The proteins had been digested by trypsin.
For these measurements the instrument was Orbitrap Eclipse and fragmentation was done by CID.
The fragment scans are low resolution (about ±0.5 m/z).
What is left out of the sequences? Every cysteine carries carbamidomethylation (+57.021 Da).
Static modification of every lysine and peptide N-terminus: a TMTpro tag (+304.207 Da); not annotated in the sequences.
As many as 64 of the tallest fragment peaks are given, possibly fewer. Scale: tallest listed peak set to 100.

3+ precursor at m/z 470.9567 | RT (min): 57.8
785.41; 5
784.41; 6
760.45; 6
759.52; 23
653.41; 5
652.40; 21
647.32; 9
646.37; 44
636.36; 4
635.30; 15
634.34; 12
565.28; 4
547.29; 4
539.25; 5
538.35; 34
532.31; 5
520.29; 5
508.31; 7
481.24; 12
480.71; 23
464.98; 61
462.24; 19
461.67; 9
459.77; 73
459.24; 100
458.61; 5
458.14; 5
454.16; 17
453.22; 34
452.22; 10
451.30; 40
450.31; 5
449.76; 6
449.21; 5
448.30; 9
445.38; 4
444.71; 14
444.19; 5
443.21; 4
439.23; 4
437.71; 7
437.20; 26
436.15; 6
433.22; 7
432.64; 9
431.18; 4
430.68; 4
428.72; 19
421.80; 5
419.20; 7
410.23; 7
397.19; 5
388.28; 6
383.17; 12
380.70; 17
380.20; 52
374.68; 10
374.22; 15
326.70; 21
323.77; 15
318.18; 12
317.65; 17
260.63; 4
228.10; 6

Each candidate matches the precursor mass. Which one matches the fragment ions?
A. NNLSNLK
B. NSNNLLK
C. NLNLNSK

NLNLNSK (C).

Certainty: 99%
Fragment matches:
326.70,y3²⁺
374.22,y4-H2O²⁺
380.20,b4²⁺
383.17,y4²⁺
419.20,b1
437.20,b5²⁺
451.30,y1
452.22,y1 iso1
464.98,precursor-H2O³⁺
480.71,b6²⁺
532.31,b2
538.35,y2
539.25,y2 iso1
634.34,y3-H2O
646.37,b3
647.32,b3 iso1
652.40,y3
653.41,y3 iso1
759.52,b4
760.45,b4 iso1